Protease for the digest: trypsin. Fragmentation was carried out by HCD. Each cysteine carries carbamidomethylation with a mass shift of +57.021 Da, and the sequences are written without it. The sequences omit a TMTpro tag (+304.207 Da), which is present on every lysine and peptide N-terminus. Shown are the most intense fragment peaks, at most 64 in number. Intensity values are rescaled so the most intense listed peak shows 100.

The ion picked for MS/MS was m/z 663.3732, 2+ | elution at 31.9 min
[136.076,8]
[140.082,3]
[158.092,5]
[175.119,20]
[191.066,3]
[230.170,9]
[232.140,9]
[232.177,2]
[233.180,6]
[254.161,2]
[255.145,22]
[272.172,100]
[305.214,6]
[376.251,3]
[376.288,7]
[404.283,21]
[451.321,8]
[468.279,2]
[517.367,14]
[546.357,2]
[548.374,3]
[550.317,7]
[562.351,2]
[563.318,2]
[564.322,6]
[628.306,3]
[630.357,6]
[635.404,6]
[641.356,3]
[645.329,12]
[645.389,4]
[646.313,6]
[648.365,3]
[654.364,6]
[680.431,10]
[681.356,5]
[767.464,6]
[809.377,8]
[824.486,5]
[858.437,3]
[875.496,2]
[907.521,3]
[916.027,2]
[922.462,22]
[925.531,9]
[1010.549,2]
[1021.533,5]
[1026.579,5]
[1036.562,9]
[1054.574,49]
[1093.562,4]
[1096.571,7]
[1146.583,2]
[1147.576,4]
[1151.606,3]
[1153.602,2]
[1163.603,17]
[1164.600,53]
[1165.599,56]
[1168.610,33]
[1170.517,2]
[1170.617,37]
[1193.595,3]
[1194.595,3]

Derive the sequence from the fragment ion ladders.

The precursor at m/z 663.3732, charge 2+, has a neutral mass of 1324.732 Da.

Series: y; read from: C-terminus; start: water plus a proton (19.018):
y1 175.119: +156.101 = R
y2 272.172: +97.053 = P
y? 646.313: +374.141 = a gap of unknown composition
y? 809.377: +163.064 = Y
y? 922.462: +113.085 = L/I
Subtract the last y ion from the whole peptide (MH+): 403.28 = V with the terminal +304.21

b ladder, starting at 1.007 for a proton, read from the N-terminus:
b1 404.283: +403.276 = V with the terminal +304.21
b2 517.367: +113.084 = L/I
b3 680.431: +163.064 = Y
b4 767.464: +87.033 = S
b5 824.486: +57.022 = G
b6 925.531: +101.045 = T
b7 1054.574: +129.043 = E
The whole peptide (MH+ - H2O) lies 253.15 above the last b ion, matching a mass that would fit P + R

The matched peptide reads VLYSGTEPR and has a calculated mass of 1324.731 Da. The masses do not tell L from I, so that choice is not read from the ladders.

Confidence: near certain
Assigned peaks:
ion	m/z
immonium Y	136.076
y1-NH3	158.092
y1	175.119
y2-H2O	254.161
y2-NH3	255.145
y2	272.172
tag ion	305.214
a1	376.288
b1	404.283
b2	517.367
y6-H2O	628.306
y6	646.313
parent-H2O^2+	654.364
b3	680.431
b4	767.464
y7	809.377
b5	824.486
b6-H2O	907.521
y8	922.462
b6	925.531
a7	1026.579
b7-H2O	1036.562
b7	1054.574